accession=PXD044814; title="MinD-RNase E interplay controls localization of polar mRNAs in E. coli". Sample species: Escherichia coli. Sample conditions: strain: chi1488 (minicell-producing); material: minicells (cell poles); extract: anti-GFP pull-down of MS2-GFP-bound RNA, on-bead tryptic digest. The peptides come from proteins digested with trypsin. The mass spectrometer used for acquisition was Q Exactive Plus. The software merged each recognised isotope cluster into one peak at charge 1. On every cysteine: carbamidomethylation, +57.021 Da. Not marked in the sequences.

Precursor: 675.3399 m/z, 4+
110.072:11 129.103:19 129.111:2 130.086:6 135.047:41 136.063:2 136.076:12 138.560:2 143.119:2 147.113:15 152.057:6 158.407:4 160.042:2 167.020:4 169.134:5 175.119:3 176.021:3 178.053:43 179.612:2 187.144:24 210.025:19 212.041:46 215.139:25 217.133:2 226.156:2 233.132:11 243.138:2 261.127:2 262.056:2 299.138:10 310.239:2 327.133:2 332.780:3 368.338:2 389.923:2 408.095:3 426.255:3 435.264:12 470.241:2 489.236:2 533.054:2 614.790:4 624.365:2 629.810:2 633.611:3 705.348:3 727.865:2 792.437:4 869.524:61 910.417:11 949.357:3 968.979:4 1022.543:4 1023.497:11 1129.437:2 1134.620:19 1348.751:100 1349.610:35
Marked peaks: 147.113 [y1 +K], 869.524 [y8], 435.264 [y8++], 727.865 [y13++], 261.127 [b2 +M[+15.9949]L], 489.236 [b4 +DL], 129.103 [y1-H2O], 130.086 [y1-NH3], 426.255 [y8-H2O++], 233.132 [a2]
Proposed peptide: M[+15.9949]LDLICPKEQPCDNVPATRPTVK
Match probability: 60%
Close rivals: none of these (40%)
Measured neutral mass: 2697.330 Da